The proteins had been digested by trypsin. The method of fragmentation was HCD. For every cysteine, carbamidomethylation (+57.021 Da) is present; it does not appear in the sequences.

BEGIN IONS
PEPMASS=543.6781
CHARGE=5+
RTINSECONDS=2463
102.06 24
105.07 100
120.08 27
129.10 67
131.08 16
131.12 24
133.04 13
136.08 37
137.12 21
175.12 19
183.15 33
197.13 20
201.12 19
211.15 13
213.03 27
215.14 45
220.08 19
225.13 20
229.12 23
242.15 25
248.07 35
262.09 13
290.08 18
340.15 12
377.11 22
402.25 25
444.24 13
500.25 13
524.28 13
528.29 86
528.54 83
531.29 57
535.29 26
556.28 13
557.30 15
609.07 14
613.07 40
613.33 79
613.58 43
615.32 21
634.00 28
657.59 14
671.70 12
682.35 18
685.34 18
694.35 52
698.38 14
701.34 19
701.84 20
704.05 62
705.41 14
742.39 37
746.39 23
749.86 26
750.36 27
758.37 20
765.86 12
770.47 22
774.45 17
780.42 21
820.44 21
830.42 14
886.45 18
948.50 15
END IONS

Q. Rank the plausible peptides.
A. SCEIDPIKLKEGDNVENNKENLR
Est. probability: 0.99

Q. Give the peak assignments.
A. 102.06 (immonium E), 133.04 (immonium C(cam)), 175.12 (y(1)), 220.08 (a(2)), 248.07 (b(2)), 377.11 (b(3)), 402.25 (y(3)), 444.24 (y(7)++), 531.29 (y(4)), 615.32 (y(10)++), 634.00 (y(16)+++), 671.70 (y(17)+++), 701.34 (y(12)++), 701.84 (y(12)++ isotope), 704.05 (y(18)+++), 742.39 (y(19)+++), 765.86 (y(13)++), 886.45 (y(15)++)

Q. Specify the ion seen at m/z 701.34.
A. Identity of m/z 701.34: y(12)++ - the last 12 residues (GDNVENNKENLR), charge 2+.

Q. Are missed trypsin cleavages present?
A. Yes; the enzyme missed 3, after K8, K10 and K19.

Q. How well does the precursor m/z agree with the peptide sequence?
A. Error +7.4 ppm vs. calculated m/z 543.6741.